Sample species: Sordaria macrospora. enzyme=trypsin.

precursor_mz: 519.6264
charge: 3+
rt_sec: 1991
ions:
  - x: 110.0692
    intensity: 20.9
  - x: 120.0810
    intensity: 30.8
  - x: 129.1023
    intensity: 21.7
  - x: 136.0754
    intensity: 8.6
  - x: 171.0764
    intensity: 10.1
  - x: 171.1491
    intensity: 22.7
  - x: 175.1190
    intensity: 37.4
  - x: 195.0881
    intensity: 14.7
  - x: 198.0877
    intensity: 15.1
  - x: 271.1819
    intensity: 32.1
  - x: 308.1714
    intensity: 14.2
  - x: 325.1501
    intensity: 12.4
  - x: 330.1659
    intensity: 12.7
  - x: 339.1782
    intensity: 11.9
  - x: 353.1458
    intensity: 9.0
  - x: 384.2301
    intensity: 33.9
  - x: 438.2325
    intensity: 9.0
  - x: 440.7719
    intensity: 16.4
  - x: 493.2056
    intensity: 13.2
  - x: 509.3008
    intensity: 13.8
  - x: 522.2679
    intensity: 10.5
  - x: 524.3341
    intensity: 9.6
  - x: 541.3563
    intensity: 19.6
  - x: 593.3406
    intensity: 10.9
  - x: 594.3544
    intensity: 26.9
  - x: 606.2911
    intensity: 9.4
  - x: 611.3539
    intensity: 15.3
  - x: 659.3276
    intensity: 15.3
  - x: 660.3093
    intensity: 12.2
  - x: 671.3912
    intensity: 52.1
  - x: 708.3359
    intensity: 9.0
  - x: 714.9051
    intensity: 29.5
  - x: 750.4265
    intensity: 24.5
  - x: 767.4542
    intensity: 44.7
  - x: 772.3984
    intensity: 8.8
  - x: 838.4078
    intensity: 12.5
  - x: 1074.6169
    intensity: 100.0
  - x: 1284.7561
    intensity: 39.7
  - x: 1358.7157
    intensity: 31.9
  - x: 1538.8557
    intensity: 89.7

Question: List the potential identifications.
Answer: {"QSGPLGHLPEPLRR": "99%"}

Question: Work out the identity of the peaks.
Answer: 110.0692 [imm H], 175.1190 [y1], 195.0881 [internal GH], 198.0877 [b2-H2O], 271.1819 [y4²⁺], 308.1714 [internal LGH], 330.1659 [b7-H2O²⁺], 353.1458 [b4-NH3], 384.2301 [y6²⁺], 440.7719 [y7²⁺], 509.3008 [y8²⁺], 522.2679 [b6-H2O], 524.3341 [y4-NH3], 541.3563 [y4], 593.3406 [internal PEPLR], 594.3544 [y10²⁺], 659.3276 [b7-H2O], 660.3093 [b7-NH3], 671.3912 [y12²⁺], 714.9051 [y13²⁺], 750.4265 [y6-NH3], 767.4542 [y6], 1074.6169 [y9], 1284.7561 [y11]